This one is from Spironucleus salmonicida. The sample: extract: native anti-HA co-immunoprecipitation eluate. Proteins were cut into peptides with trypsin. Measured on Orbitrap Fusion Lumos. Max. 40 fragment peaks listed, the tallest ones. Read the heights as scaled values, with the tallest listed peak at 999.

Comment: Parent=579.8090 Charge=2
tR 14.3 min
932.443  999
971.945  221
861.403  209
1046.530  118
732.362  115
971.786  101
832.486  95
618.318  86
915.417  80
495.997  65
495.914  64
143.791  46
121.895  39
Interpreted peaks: 618.318: y(5) | 732.362: y(6) | 861.403: y(7) | 915.417: y(8)-NH3 | 932.443: y(8)
Best hit: ILAENSQQQK
ID confidence: very likely, 90%
Elemental formula: C48H83N15O18 | Monoisotopic mass: 1157.6041 Da | Explained intensity: 67% | Backbone bonds with an ion: 4 of 9 | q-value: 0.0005 | Protein match: Uncharacterized protein (SS50377_11142, V6LV66) | Position in protein: 942-951 | Observed mass: 1157.603 Da | Order taken from the database: S6-K10